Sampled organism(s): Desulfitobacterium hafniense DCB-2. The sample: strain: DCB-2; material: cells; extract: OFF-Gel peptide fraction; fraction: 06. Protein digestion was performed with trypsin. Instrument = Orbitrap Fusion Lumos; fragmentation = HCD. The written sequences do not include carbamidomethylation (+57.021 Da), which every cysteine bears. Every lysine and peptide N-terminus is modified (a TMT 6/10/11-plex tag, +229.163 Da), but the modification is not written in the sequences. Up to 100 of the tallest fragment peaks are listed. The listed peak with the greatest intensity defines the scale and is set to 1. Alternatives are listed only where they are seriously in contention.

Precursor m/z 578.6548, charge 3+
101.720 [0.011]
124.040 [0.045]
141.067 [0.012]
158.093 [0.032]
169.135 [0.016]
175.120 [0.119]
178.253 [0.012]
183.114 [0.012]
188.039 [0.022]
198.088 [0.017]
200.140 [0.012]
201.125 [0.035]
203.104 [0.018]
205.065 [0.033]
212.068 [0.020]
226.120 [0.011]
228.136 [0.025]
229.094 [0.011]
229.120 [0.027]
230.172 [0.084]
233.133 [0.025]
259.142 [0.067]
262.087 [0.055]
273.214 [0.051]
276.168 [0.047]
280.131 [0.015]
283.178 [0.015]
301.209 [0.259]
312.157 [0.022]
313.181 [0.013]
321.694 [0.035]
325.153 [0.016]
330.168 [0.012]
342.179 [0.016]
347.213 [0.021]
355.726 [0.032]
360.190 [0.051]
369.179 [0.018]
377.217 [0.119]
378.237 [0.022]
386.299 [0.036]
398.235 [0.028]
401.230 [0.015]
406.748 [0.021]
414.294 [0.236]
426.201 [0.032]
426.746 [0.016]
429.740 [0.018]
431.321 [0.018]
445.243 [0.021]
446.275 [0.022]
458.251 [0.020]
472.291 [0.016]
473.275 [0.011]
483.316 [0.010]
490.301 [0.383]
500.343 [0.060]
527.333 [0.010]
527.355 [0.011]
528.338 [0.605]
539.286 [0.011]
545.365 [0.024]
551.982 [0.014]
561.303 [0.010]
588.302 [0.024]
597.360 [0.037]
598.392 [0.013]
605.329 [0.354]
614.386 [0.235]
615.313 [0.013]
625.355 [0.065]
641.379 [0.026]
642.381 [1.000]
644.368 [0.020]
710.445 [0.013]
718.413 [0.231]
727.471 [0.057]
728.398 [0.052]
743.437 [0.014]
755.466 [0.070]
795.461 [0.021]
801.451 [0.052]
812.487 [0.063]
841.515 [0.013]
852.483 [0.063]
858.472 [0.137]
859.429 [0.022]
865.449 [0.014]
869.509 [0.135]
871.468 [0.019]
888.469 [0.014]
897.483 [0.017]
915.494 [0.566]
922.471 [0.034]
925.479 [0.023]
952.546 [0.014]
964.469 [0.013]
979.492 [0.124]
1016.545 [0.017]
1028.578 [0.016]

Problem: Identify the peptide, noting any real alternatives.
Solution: ALNNLGGM(ox)IDITTR [firm, 99%]

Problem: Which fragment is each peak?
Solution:
- 158.09: y1-NH3
- 175.12: y1
- 200.14: internal LN-CO
- 201.13: internal ID-CO
- 203.10: internal TT
- 205.07: internal GM(ox)
- 228.14: internal LN
- 229.09: internal NN
- 229.12: internal ID
- 230.17: cleaved tag
- 259.14: y2-NH3
- 262.09: internal GGM(ox)
- 273.21: a1
- 276.17: y2
- 301.21: b1
- 312.16: internal DIT-H2O
- 330.17: internal DIT
- 342.18: internal LNN
- 360.19: y3-NH3
- 377.22: y3
- 386.30: a2
- 414.29: b2
- 472.29: y4-H2O
- 473.28: y4-NH3
- 490.30: y4
- 500.34: a3
- 528.34: b3
- 588.30: y5-NH3
- 605.33: y5
- 614.39: a4
- 625.36: b4-NH3
- 642.38: b4
- 718.41: y6
- 727.47: a5
- 755.47: b5
- 795.46: b6-NH3
- 801.45: y7-CH4SO
- 812.49: b6
- 841.52: a7
- 852.48: b7-NH3
- 858.47: y8-CH4SO
- 865.45: y7
- 869.51: b7
- 915.49: y9-CH4SO
- 922.47: y8
- 952.55: b8-CH4SO
- 979.49: y9
- 1016.55: b8
- 1028.58: y10-CH4SO